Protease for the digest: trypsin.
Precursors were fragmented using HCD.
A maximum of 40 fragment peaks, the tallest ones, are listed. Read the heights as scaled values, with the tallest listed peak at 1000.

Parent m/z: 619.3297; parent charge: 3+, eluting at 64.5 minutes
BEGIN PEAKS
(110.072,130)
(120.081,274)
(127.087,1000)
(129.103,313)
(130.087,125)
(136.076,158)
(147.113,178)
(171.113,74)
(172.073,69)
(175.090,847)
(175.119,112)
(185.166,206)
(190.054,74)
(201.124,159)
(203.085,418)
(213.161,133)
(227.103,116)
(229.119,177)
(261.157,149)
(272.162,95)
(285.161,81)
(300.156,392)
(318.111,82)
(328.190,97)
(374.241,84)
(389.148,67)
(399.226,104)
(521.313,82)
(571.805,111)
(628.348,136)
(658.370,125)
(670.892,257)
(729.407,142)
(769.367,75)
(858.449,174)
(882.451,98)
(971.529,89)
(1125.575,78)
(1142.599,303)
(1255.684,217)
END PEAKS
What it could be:
- AMADLVLGNLEAHFLNK (high, 99%)
Monoisotopic mass: 1854.9662 Da | Error: +0.6 ppm | Explained intensity: 73% | Cleavages seen: 12 of 16 | Measured neutral mass: 1854.967 Da | Order not fixed by the main ion series: A1-M2, A3-D4, L5-V6, G8-N9
Assignments:
110.072	immonium H
120.081	immonium F
129.103	y_1-H2O
130.087	y_1-NH3
147.113	y_1
171.113	internal LG
172.073	internal GN
175.090	a_2
185.166	internal LV-CO
201.124	internal DL-CO
203.085	b_2
213.161	internal LV
229.119	internal DL
261.157	y_2
300.156	internal ADL
318.111	internal MAD
328.190	internal DLV
374.241	y_3
389.148	b_4
399.226	internal ADLV
521.313	y_4
571.805	y_10 2+
628.348	y_11 2+
658.370	y_5
729.407	y_6
858.449	y_7
971.529	y_8
1125.575	y_10-NH3
1142.599	y_10
1255.684	y_11